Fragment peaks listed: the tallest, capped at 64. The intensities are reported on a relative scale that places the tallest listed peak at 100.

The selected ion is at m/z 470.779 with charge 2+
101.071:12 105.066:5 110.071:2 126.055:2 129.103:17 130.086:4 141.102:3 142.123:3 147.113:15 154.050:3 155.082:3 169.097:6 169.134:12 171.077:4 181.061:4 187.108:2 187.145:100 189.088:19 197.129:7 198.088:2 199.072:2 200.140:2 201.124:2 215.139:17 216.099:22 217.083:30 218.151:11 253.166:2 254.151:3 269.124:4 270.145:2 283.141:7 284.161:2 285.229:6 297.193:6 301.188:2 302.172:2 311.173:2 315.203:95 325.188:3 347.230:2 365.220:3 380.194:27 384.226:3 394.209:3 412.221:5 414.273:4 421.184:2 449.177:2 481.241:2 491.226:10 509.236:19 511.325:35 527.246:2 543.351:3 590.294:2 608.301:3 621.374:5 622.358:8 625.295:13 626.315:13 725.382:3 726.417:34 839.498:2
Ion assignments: 101.071 is Q immonium; 129.103 is y1-H2O; 130.086 is y1-NH3; 141.102 is PA-CO internal; 147.113 is y1; 169.097 is PA internal; 187.145 is a2; 197.129 is b2-H2O; 198.088 is SQ-H2O internal; 200.140 is y2-H2O; 201.124 is y2-NH3; 215.139 is b2; 216.099 is SQ internal; 218.151 is y2; 284.161 is b3-H2O; 297.193 is y3-H2O; 302.172 is b3; 315.203 is y3; 325.188 is QPV internal; 365.220 is PVPA internal; 412.221 is b4-H2O; 414.273 is y4; 511.325 is y5; 622.358 is y6-NH3; 726.417 is y7; 839.498 is y8
Ranking:
* TLSQPVPAK 99%
Mods: none
Chemical formula: C42H73N11O13
Explained intensity: 65%
Protein: Pleckstrin homology-like domain family B member 2 (PHLDB2, Q86SQ0)
Protein's organism: Homo sapiens
Neutral mass: 939.543 Da

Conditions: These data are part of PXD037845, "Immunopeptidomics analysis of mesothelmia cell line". This one is from Homo sapiens. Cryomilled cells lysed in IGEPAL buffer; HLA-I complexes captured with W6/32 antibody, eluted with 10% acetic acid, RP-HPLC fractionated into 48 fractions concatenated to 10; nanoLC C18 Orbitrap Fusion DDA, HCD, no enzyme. The workflow contained no protease digestion step. MS instrument: Orbitrap Fusion.